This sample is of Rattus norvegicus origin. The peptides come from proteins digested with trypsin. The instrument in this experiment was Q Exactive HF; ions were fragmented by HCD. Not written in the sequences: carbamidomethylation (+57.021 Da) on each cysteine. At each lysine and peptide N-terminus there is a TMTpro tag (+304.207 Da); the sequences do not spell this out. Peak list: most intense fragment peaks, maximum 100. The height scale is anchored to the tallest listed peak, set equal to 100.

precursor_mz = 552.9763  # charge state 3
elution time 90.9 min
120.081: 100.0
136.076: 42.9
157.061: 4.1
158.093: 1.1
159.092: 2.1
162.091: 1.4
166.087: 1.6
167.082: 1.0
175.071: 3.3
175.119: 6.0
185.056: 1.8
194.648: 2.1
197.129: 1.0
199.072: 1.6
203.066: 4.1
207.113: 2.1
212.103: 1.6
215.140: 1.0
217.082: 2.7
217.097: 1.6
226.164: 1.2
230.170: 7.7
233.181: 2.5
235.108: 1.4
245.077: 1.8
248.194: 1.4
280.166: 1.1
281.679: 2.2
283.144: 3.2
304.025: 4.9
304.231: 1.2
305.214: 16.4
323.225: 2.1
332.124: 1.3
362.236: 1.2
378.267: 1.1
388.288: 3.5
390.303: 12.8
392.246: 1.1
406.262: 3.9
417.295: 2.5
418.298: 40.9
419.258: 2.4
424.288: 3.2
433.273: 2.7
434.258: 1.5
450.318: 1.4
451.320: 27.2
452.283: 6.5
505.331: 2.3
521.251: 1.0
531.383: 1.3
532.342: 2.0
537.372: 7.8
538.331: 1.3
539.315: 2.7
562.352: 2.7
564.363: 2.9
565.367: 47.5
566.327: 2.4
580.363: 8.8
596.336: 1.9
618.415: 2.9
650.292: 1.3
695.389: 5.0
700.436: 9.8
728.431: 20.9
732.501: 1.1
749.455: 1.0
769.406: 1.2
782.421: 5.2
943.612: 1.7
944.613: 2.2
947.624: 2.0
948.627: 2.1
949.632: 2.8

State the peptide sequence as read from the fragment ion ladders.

With m/z 552.9763 and charge 3+, the precursor has a neutral mass of 1655.907 Da.

From the C-terminus, the y series, with water plus one proton (19.018) as its origin:
y1 451.320: +432.302 = K(+304.21)
y2 580.363: +129.043 = E
y3 695.389: +115.026 = D
y4 782.421: +87.032 = S
Going from the last y ion to the whole peptide (MH+): 874.49 = an unresolved gap

We read the b series from the N-terminus, starting from a proton (1.007):
b1 418.298: +417.291 = L/I with the terminal +304.21
b2 565.367: +147.069 = F
b3 728.431: +163.064 = Y

From b 728.431, y 782.421 and the neutral mass: 147.07 = F

matched_peptide = LFYFSDEK; calculated_mass = 1655.906 Da. The steps do not tell L from I, so the letters chosen there are not shown by the ladders.

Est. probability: 99%
Labelled peaks:
m/z 120.081: imm. F
m/z 136.076: imm. Y
m/z 175.071: internal SD-CO
m/z 185.056: internal SD-H2O
m/z 203.066: internal SD
m/z 207.113: internal FS-CO
m/z 217.082: internal DE-CO
m/z 217.097: internal FS-H2O
m/z 226.164: y1++
m/z 235.108: internal FS
m/z 245.077: internal DE
m/z 281.679: y2-H2O++
m/z 305.214: whole tag
m/z 390.303: a1
m/z 418.298: b1
m/z 451.320: y1
m/z 537.372: a2
m/z 562.352: y2-H2O
m/z 565.367: b2
m/z 580.363: y2
m/z 695.389: y3
m/z 700.436: a3
m/z 728.431: b3
m/z 782.421: y4